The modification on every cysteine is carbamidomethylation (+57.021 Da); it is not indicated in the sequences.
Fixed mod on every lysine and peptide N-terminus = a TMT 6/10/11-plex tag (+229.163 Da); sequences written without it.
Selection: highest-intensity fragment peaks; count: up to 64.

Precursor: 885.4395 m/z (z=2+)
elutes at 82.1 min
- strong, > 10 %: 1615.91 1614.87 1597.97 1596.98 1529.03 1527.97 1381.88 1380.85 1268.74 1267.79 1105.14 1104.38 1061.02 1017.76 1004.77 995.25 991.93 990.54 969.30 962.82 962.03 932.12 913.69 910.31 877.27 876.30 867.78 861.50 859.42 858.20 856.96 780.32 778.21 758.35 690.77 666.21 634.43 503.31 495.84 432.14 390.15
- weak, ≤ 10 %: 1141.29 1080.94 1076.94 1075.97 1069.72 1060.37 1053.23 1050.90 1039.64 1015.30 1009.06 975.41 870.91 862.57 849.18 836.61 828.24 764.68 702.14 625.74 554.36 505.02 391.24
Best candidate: SDMNTVLNYIFSH [high]
Modified residues: only the fixed ones
Formula: C76[13C]4H121N18[15N]O24S
Calculated monoisotopic mass: 1768.8657 Da
Precursor error: -0.7 ppm
Intensity explained: 43%
Source protein: Acetyl-CoA carboxylase 1 (ACACA, Q13085)
Neutral mass: 1768.864 Da
Order taken from the database: S1-D2, M3-T5
What each peak is: 390.15 [y(3)] | 503.31 [y(4)] | 666.21 [y(5)] | 780.32 [y(6)] | 432.14 [b(2)] | 778.21 [b(5)] | 877.27 [b(6)] | 990.54 [b(7)] | 1104.38 [b(8)] | 1267.79 [b(9)] | 1380.85 [b(10)] | 1527.97 [b(11)] | 1614.87 [b(12)] | 975.41 [y(8)-NH3] | 859.42 [b(6)-H2O] | 391.24 [y(3) M+1] | 1268.74 [b(9) M+1] | 1381.88 [b(10) M+1] | 1529.03 [b(11) M+1] | 1615.91 [b(12) M+1]

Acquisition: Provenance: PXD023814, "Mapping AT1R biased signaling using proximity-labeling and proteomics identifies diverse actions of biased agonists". The sample under study is from Homo sapiens. Conditions of this sample: material: cells (streptavidin-enriched proximity-labeled proteins); genotype: doxycycline-inducible AT1R-APEX overexpression; extract: biotin-streptavidin enrichment; method: TMT multiplexed labeling, Orbitrap. Peptides were generated by digestion with trypsin. Fragmentation was done with CID. Fragment m/z values are accurate only to about 0.5.